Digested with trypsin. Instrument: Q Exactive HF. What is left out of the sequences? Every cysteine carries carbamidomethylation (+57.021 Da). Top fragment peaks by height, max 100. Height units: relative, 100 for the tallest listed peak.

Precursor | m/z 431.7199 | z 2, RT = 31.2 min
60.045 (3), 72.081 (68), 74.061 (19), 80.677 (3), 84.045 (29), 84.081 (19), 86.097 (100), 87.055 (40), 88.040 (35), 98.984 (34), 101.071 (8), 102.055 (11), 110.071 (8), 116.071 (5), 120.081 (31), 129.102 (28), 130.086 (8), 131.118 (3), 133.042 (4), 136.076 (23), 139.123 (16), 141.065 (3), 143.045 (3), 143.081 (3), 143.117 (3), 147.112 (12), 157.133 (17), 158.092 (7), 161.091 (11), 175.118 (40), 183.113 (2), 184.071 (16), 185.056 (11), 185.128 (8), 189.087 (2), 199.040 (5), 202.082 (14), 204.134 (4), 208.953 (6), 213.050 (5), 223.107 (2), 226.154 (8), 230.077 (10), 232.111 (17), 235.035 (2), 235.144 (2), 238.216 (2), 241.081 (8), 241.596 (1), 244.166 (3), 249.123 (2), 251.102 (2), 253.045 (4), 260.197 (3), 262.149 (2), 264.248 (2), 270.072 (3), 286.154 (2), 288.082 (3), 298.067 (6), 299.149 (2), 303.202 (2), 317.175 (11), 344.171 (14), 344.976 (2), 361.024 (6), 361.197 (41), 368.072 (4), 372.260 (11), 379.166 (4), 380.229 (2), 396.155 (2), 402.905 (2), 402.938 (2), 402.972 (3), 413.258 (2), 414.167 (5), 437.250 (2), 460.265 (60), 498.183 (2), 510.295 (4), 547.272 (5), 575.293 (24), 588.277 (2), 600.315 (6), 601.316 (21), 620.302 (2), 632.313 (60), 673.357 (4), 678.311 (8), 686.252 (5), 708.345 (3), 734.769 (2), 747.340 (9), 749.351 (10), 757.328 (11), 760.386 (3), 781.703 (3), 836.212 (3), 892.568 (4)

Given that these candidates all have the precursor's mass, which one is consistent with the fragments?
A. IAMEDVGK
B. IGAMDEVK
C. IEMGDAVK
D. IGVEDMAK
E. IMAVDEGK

Chosen: A (IAMEDVGK). The b and y ions that match come to 7 for A, 2 for B, 3 for C, 2 for D and 4 for E.

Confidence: confident
Peak identities: y1 (147.112) | y2 (204.134) | y3 (303.202) | y5 (547.272) | y6 (678.311) | y7 (749.351) | b2 (185.128) | y1-H2O (129.102) | y1-NH3 (130.086) | a2 (157.133) | imm V (72.081) | imm E-H2O (84.045) | imm K-NH3 (84.081) | imm L/I (86.097) | imm D (88.040) | imm E (102.055)
Apparently also in the isolation window: NDGDVWR, charge 2, m/z 431.20; its peaks: y1 (175.118) | b2 (230.077) | y2 (361.197) | y3 (460.265) | y4 (575.293) | y5 (632.313) | y6 (747.340)